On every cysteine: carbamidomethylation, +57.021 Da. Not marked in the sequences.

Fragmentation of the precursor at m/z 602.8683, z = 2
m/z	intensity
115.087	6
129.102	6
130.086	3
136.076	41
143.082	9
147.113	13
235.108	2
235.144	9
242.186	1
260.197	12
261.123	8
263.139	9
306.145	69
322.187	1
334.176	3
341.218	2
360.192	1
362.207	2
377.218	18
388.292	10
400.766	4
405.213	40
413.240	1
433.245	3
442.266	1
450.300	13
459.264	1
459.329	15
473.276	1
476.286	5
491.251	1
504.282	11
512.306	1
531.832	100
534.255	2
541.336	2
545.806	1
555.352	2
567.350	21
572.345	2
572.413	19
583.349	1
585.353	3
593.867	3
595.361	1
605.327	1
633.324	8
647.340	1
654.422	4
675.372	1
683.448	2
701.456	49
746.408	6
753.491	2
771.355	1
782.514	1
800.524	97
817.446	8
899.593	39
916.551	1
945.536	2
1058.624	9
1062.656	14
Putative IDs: {"AAYVVELAKIK": "high, 99%"}
Mods: none | Calculated mass: 1203.7227 Da | Precursor mass error: -0.5 ppm | Intensity explained: 95% | Observed mass: 1203.722 Da | Order taken from the database: none
Interpreted peaks:
ion	m/z
a2	115.087
y1-H2O	129.102
y1-NH3	130.086
Imm-Y	136.076
b2	143.082
y1	147.113
internal-AY	235.108
internal-YV-CO	235.144
y2-H2O	242.186
y2	260.197
internal-YV	263.139
b3	306.145
internal-AYV	334.176
internal-YVV	362.207
a4	377.218
y3	388.292
y7²⁺	400.766
b4	405.213
internal-VELA	413.240
internal-AYVV	433.245
internal-ELAK	442.266
y8²⁺	450.300
y4	459.329
b9²⁺	473.276
a5	476.286
internal-YVVE	491.251
b5	504.282
y9²⁺	531.832
y10²⁺	567.350
y5	572.413
p-H2O²⁺	593.867
a6	605.327
b6	633.324
y6-H2O	683.448
y6	701.456
b7	746.408
y7-H2O	782.514
y7	800.524
b8	817.446
y8	899.593
b9	945.536
b10	1058.624
y9	1062.656

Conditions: Recorded for this sample: run type: standard. Peptides were fragmented with HCD. These are synthetic peptides, not a digest.